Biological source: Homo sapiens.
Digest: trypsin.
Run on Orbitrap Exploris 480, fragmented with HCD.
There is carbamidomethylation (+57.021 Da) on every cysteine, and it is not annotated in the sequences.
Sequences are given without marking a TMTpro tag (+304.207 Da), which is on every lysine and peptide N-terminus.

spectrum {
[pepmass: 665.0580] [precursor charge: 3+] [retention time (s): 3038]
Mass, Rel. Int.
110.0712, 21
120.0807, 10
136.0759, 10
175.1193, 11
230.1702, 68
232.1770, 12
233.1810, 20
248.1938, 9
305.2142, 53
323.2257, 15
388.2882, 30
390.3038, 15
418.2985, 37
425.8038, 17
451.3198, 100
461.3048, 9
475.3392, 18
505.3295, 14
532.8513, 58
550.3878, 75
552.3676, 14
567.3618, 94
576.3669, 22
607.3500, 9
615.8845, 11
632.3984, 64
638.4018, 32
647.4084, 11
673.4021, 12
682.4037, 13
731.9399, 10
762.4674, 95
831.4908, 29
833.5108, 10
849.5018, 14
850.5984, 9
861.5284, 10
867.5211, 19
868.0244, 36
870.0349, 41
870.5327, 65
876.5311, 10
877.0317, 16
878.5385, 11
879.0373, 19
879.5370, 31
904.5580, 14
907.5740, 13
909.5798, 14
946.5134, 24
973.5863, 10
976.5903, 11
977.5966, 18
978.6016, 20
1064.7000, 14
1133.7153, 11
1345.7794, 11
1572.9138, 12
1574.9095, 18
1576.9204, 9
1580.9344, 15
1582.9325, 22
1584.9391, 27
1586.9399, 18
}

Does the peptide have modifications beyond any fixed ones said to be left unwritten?
Yes, the peptide carries phosphorylation on S5.

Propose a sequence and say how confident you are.
LKVDS(+79.97)PDVK - 99%

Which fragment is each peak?
451.3198 is y1, 550.3878 is y2, 762.4674 is y4, 418.2985 is b1, 850.5984 is b2, 425.8038 is b2²⁺, 475.3392 is b3²⁺, 1064.7000 is b4, 532.8513 is b4²⁺, 647.4084 is y3-H2O, 831.4908 is y5-H3PO4, 946.5134 is y6-H3PO4, 1133.7153 is b5-H3PO4, 567.3618 is b5-H3PO4²⁺, 607.3500 is b5-H2O²⁺, 615.8845 is b6-H3PO4²⁺, 673.4021 is b7-H3PO4²⁺, 390.3038 is a1, 632.3984 is precursor-H3PO4³⁺, 305.2142 is whole tag